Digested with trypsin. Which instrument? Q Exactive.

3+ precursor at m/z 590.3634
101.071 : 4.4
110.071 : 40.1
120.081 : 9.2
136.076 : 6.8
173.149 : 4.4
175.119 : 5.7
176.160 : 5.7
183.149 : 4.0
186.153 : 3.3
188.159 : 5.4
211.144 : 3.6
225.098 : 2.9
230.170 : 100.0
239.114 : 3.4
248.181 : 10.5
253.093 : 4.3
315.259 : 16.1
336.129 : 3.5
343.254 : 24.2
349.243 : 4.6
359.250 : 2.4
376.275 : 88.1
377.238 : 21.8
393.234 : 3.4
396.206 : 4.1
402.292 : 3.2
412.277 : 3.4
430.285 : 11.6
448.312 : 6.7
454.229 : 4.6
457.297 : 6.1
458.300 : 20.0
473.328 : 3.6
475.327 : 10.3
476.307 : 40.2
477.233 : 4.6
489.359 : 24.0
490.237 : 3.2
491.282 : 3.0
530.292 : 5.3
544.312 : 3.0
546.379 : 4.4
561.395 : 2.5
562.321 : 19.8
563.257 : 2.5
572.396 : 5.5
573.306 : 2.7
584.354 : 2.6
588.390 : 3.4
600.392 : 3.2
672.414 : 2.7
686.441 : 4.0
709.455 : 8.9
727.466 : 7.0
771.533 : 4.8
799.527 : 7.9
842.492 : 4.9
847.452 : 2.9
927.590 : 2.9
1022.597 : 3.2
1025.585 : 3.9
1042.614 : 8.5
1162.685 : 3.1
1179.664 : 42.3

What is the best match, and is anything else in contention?
  (tmt)-FVLPLQDHTIK(tmt) [firm]

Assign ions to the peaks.
- 101.071: imm Q
- 110.071: imm H
- 120.081: imm F
- 183.149: int. LP-CO
- 211.144: int. LP
- 225.098: int. DH-CO
- 230.170: whole tag
- 239.114: int. HT
- 253.093: int. DH
- 349.243: a1
- 359.250: y1-NH3
- 376.275: y1
- 377.238: b1
- 448.312: a2
- 454.229: int. PLQD
- 458.300: b2-H2O
- 476.307: b2
- 489.359: y2
- 561.395: a3
- 572.396: y3-H2O
- 584.354: p-H2O^3
- 686.441: b4
- 709.455: y4-H2O
- 727.466: y4
- 771.533: a5
- 799.527: b5
- 842.492: y5
- 927.590: b6
- 1025.585: b7-NH3
- 1042.614: b7
- 1162.685: y8-H2O
- 1179.664: b8